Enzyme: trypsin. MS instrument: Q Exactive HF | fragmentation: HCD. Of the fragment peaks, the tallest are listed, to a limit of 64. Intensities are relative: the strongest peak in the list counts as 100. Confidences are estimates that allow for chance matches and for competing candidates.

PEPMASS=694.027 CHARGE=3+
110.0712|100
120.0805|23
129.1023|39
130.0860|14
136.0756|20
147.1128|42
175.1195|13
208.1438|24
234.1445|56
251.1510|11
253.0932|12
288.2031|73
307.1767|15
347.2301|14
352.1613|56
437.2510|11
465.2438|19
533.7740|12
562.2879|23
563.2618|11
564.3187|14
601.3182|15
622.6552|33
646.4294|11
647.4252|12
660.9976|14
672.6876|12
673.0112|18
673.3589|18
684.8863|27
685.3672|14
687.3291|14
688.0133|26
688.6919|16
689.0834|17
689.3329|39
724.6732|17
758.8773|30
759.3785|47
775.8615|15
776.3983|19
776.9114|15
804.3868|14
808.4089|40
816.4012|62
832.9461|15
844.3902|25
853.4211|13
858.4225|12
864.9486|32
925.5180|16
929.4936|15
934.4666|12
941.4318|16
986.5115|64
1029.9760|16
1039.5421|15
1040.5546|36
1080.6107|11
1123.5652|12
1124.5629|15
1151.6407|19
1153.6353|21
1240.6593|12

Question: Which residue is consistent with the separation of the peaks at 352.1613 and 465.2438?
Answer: The match is leucine or isoleucine (L/I): gap 113.0825, residue mass 113.0841.

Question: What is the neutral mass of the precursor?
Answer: 2079.059 Da, i.e. (m/z − 1.00728) × 3.

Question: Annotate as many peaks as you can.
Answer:
m/z 175.1195: y1 +R
m/z 288.2031: y2 +L
m/z 563.2618: y4 +C[+57.0215]D
m/z 759.3785: y6 +PV
m/z 816.4012: y7 +G
m/z 929.4936: y8 +I
m/z 986.5115: y9 +G
m/z 1123.5652: y10 +H
m/z 562.2879: y10(2+)
m/z 758.8773: y13(2+) +FM[+15.9949]V
m/z 808.4089: y14(2+) +V
m/z 864.9486: y15(2+) +L
m/z 622.6552: y16(3+) +H
m/z 660.9976: y17(3+) +D
m/z 352.1613: b3 +VDH
m/z 465.2438: b4 +L
m/z 564.3187: b5 +V
m/z 858.4225: b7 +FM[+15.9949]
m/z 832.9461: y15-64(2+)
m/z 437.2510: a4
m/z 672.6876: prec-64(3+)
m/z 688.0133: prec-18(3+)
m/z 251.1510: HL internal
m/z 253.0932: DH internal
m/z 110.0712: H immonium
m/z 120.0805: F immonium
m/z 1124.5629: y10 iso1

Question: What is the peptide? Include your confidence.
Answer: VDHLVFM[+15.9949]VHGIGPVC[+57.0215]DLR
How sure: 0.90